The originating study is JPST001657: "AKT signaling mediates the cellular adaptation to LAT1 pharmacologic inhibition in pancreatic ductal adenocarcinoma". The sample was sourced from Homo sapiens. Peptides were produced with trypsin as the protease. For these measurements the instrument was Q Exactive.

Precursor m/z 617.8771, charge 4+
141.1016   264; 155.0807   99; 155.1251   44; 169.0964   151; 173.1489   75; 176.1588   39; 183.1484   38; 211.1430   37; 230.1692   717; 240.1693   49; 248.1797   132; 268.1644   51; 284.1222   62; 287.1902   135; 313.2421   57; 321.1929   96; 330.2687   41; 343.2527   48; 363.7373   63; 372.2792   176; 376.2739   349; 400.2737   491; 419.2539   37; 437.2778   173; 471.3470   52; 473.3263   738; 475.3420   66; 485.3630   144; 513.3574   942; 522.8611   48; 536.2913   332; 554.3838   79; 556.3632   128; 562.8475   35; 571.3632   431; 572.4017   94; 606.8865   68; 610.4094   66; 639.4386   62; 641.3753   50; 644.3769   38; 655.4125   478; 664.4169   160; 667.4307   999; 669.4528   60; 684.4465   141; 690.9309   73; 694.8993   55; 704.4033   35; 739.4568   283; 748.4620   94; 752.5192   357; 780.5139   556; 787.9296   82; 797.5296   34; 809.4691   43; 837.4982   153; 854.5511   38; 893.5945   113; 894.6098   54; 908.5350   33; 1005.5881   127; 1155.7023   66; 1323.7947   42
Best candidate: (+229.16)-GLLPGLLPAPADK(+229.16)LT(+79.97)PK(+229.16) [secure]
Matched intensity: 76%; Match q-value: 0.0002; Protein match: Enhancer of mRNA-decapping protein 4 (EDC4, Q6P2E9); Organism: Homo sapiens
Peak assignments: {"141.10": "internal PA-CO", "155.08": "internal PG", "169.10": "internal PA", "183.15": "internal LP-CO", "211.14": "internal LP", "230.17": "cleaved tag", "268.16": "internal LPG", "284.12": "internal PAD", "287.19": "b1", "372.28": "a2", "376.27": "y1", "400.27": "b2", "471.35": "internal K(+229.16)L", "473.33": "y2", "485.36": "a3", "513.36": "b3", "556.36": "y3-H3PO4", "562.85": "y5^2", "571.36": "y6-H3PO4^2", "606.89": "y7-H3PO4^2", "610.41": "b4", "639.44": "a5", "641.38": "internal PADK(+229.16)", "655.41": "y8-H3PO4^2", "667.43": "b5", "669.45": "y4-H3PO4", "690.93": "y9-H3PO4^2", "704.40": "y8^2", "739.46": "y10-H3PO4^2", "752.52": "a6", "780.51": "b6", "809.47": "internal PAPADK(+229.16)", "893.59": "b7"}